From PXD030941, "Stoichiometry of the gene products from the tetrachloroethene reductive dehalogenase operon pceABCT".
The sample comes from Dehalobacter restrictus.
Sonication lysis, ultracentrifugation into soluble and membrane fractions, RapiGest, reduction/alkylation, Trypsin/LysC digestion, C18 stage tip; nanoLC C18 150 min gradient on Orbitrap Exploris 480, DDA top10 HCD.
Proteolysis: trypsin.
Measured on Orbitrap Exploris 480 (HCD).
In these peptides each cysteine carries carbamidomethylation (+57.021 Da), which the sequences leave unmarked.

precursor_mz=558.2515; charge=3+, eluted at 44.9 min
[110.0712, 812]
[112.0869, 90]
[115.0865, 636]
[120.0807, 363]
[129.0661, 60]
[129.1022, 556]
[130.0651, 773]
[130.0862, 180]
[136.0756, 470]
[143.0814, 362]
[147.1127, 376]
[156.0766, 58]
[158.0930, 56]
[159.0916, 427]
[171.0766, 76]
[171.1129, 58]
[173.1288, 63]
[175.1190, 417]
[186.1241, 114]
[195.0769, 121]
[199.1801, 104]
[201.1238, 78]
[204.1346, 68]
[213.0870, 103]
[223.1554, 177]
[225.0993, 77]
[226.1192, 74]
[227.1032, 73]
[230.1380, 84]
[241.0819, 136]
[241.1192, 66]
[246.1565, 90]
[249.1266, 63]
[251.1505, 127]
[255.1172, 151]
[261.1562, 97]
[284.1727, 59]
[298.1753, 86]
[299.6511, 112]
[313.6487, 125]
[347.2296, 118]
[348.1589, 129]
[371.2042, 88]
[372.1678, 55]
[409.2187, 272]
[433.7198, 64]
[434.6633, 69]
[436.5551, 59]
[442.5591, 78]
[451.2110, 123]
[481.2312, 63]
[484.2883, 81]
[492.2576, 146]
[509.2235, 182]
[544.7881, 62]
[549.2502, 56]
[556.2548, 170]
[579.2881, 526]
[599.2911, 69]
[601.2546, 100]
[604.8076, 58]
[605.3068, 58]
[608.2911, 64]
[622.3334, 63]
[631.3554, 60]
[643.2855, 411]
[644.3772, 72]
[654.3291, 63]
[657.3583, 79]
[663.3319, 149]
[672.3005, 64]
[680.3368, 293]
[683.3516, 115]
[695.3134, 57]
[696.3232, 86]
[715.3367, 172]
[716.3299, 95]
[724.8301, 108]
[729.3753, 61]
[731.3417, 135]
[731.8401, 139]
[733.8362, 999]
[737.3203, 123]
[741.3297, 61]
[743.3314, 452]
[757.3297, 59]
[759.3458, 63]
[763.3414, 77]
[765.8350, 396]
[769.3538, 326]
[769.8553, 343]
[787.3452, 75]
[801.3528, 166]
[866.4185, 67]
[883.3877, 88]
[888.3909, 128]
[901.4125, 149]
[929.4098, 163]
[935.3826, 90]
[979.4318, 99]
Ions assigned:
imm. R-NH3	112.09
a2	115.09
imm. Y	136.08
b2	143.08
y1-NH3	158.09
imm. W	159.09
y1	175.12
y2	246.16
b7++	372.17
y3	409.22
y4-CH4SO	492.26
y4	556.25
y5-CH4SO	579.29
y5	643.29
y6-CH4SO	680.34
a7	715.34
y12-CH4SO++	733.84
y11++	737.32
b7	743.33
y12++	765.84
y13-CH4SO++	769.35
y13-CH4SO++ 13C	769.86
y13++	801.35
y7-CH4SO	866.42
a8	901.41
b8	929.41
Interpretation: AAGEREEWTSM[+15.9949]YAR
How sure: 99%
Modifications: oxidation on M11
Chemical formula: C70H105N21O25S
Backbone bonds with an ion: 10 of 13
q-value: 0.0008
From protein: Rubrerythrin family protein (GQ588_04790, A0A857DHP0)
Position in protein: 78-91
Taxon: Dehalobacter restrictus
Precursor neutral mass: 1671.733 Da
Cleavage: one end was not made by the enzyme
Order not shown by the fragments: E4-E7